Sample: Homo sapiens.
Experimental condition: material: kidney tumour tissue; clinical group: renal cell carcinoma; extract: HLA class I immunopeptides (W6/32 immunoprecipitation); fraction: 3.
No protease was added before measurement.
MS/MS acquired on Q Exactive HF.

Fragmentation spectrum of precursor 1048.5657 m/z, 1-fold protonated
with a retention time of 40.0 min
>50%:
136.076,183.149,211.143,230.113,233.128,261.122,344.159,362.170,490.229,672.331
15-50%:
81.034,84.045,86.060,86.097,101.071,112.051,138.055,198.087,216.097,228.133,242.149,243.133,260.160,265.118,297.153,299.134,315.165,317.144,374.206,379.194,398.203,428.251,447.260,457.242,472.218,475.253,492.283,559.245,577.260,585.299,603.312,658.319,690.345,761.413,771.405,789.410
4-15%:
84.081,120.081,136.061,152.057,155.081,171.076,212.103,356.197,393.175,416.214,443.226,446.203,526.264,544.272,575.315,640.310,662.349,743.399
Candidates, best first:
#1 LPYTQSVQI	0.99
PTMs: none | Molecular formula: C48H77N11O15 | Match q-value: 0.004 | Protein: A-kinase anchor protein 1, mitochondrial (AKAP1, Q92667) | Residues: 646-654 | Measured neutral mass: 1047.558 Da
Peak identities: 260.160 y2 | 211.143 b2 | 374.206 b3 | 475.253 b4 | 603.312 b5 | 690.345 b6 | 789.410 b7 | 242.149 y2-H2O | 428.251 y4-H2O | 457.242 b4-H2O | 585.299 b5-H2O | 672.331 b6-H2O | 771.405 b7-H2O | 183.149 a2 | 447.260 a4 | 575.315 a5 | 662.349 a6 | 761.413 a7 | 297.153 int QSV-H2O | 299.134 int TQS-H2O | 315.165 int QSV | 317.144 int TQS | 344.159 int PYT-H2O | 362.170 int PYT | 393.175 int YTQ | 416.214 int TQSV | 443.226 int QSVQ | 490.229 int PYTQ | 577.260 int PYTQS | 84.045 imm(Q-NH3) | 86.097 imm(L/I) | 101.071 imm(Q) | 136.076 imm(Y)